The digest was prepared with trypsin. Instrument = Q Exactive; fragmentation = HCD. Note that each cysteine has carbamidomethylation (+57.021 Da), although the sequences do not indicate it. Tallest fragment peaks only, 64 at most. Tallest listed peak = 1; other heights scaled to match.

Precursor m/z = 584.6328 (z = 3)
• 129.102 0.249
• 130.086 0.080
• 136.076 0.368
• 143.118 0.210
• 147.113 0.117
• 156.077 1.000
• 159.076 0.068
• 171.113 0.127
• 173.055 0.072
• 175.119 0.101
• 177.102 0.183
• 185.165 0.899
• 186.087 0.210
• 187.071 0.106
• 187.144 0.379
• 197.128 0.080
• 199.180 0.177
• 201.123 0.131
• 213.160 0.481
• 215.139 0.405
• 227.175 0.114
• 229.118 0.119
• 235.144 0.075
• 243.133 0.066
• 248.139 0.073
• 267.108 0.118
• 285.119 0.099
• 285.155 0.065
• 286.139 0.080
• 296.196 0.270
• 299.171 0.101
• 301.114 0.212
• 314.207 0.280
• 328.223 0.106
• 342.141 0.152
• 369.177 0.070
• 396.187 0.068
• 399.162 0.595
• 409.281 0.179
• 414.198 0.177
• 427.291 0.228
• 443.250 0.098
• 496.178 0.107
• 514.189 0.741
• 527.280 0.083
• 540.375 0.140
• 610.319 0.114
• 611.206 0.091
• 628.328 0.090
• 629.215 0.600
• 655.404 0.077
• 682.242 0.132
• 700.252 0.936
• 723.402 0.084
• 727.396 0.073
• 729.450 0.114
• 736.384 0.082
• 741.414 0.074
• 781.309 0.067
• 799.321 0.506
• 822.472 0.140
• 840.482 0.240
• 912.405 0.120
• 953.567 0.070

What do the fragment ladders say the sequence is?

The precursor ion (m/z 584.6328, charge 3+) has a neutral mass of 1750.877 Da.

y series, reading in from the C-terminus, initial value water plus a proton (19.018):
y1 156.077: +137.059 = H
y2 285.119: +129.042 = E
y3 342.141: +57.022 = G
y4 399.162: +57.021 = G
y5 514.189: +115.027 = tentatively D
y6 629.215: +115.026 = D
y7 700.252: +71.037 = A
y8 799.321: +99.069 = V
y9 912.405: +113.084 = L/I
Last y ion to whole peptide (MH+): 839.48 = a gap of unknown composition

b ions in order from the N-terminus, measured from a proton (1.007):
b2 213.160: +212.153 = a gap that could be L/I + V
b3 314.207: +101.047 = T
b4 427.291: +113.084 = L/I
b5 540.375: +113.084 = L/I
b6 655.404: +115.029 = D
b8 840.482: +185.078 = a gap that could be A + N, or G + Q
b9 953.567: +113.085 = L/I

Putting the steps together: (212.153 Da)TLLD(185.078 Da)LVAD(115.027 Da)GGEH. This is not a full sequence. Read L as L or I.

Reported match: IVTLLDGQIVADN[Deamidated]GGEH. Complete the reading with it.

IV accounts for the 212.153 gap (calc. 212.152).
GQ accounts for the 185.078 gap (calc. 185.080).
N[Deamidated] accounts for the 115.027 gap (calc. 115.027).
The peptide's calculated mass is 1750.874 Da.

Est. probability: 99%
Peak identities: 156.077: y1; 700.252: y7; 185.165: a2; 514.189: y5; 629.215: y6; 399.162: y4; 799.321: y8; 213.160: b2; 215.139: TL internal; 187.144: TL-CO internal; 314.207: b3; 296.196: b3-H2O; 840.482: b8; 427.291: b4; 301.114: DGQ internal; 143.118: VA-CO internal; 186.087: GQ internal; 409.281: b4-H2O; 199.180: LL-CO internal; 414.198: LDGQ internal; 342.141: y3; 540.375: b5; 822.472: b8-H2O; 682.242: y7-H2O; 201.123: VT internal; 171.113: VA internal; 912.405: y9; 229.118: LD internal; 267.108: y2-H2O; 227.175: LL internal; 496.178: y5-H2O; 187.071: AD internal; 328.223: TLL internal; 299.171: GQI internal; 285.119: y2; 443.250: TLLD internal; 611.206: y6-H2O; 286.139: LDG internal; 197.128: TL-H2O internal; 655.404: b6; 173.055: DG internal; 953.567: b9; 159.076: AD-CO internal; 781.309: y8-H2O